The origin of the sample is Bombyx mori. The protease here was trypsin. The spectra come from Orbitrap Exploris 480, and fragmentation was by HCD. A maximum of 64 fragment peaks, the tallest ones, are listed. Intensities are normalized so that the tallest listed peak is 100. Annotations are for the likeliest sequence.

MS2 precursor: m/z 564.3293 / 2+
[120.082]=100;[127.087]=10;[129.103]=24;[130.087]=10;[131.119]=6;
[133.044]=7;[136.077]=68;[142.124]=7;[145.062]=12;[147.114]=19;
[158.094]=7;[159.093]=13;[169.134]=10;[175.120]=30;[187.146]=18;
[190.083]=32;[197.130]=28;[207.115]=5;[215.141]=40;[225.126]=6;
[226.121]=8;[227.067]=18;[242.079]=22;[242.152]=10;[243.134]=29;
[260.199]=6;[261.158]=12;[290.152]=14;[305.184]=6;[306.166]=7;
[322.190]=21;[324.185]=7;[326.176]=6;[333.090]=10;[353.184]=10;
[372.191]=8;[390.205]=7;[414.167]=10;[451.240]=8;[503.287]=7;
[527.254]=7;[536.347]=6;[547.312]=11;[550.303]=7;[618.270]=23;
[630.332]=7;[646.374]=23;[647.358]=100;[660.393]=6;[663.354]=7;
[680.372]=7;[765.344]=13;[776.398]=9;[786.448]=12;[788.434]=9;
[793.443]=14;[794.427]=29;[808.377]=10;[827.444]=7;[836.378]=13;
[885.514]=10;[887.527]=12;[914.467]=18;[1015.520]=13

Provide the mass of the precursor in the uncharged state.
The expression (m/z − 1.00728) × 2 evaluates to 1126.644 Da.

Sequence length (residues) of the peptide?
9 residues.

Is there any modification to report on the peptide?
Modifications to report: none.

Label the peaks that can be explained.
| m/z | ion |
|---|---|
| 136.077 | imm Y |
| 215.141 | a2+ |
| 243.134 | b2+ |
| 129.103 | y1-H2O+ |
| 147.114 | y1+ |
| 786.448 | y6+ |
| 885.514 | y7+ |
| 130.087 | y1-NH3+ |
| 260.199 | y2+ |
| 536.347 | y4+ |
| 225.126 | b2-H2O+ |

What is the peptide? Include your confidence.
LEVSYYLLK
Chance of being right: 90%
Could also be: n/a

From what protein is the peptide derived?
protein-synthesizing GTPase (eIF2g, Q684K3), residues 369 to 377.